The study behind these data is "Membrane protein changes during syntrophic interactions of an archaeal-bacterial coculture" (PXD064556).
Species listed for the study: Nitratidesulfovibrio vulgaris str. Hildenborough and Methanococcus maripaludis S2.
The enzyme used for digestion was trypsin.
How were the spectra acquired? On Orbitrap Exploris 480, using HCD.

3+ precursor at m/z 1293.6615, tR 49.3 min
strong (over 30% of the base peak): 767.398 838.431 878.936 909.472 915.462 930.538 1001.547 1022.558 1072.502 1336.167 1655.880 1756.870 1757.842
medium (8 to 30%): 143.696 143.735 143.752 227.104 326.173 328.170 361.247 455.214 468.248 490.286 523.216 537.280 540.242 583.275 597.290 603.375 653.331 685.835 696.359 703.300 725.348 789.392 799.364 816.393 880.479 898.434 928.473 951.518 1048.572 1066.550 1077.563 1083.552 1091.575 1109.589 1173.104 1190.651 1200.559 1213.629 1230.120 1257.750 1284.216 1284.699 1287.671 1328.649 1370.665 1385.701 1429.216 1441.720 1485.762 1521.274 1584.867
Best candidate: AAPEVEQLALSVPDNGGVYLVPAFAGLGAPHWDQYAR
P(correct): 0.99
PTMs: none
Molecular formula: C178H264N46O52
Explained intensity: 60%
Species: Nitratidesulfovibrio vulgaris
Precursor neutral mass: 3877.963 Da
Order not shown by the fragments: A1-V5, P13-D14, G16-V18, Y19-L20, P22-F24, G26-L27, G28-A29, P30-D33, Q34-R37
Annotation:
1336.167,y25^2
1756.870,y16
878.936,y16^2
838.431,b8
909.472,b9
1072.502,y8
1022.558,b10
1429.216,y27^2
1200.559,y10
455.214,internal PEVE
1385.701,y26^2
583.275,internal PEVEQ
1370.665,y12
326.173,internal PEV
537.280,y4
696.359,internal PEVEQL
540.242,internal PDNGGV
1441.720,y13
1190.651,b12-18
227.104,internal PE
1091.575,b11-18
725.348,b7
1485.762,y28^2
928.473,y17^2
468.248,b5
597.290,b6
1066.550,y19^2
1287.671,parent-18^3
1230.120,y23^2
685.835,y12^2
1109.589,b11
1173.104,y22^2
Another precursor seems to contribute: AFIERGDLVPDDITIPMVLETLK, charge 2, m/z 1293.21; its peaks: y3 361.247, y4 490.286, y5 603.375, b7 789.392, y8 930.538, b9 1001.547, b11 1213.629, y11 1257.750, b12 1328.649, y14 1584.867, b15 1655.880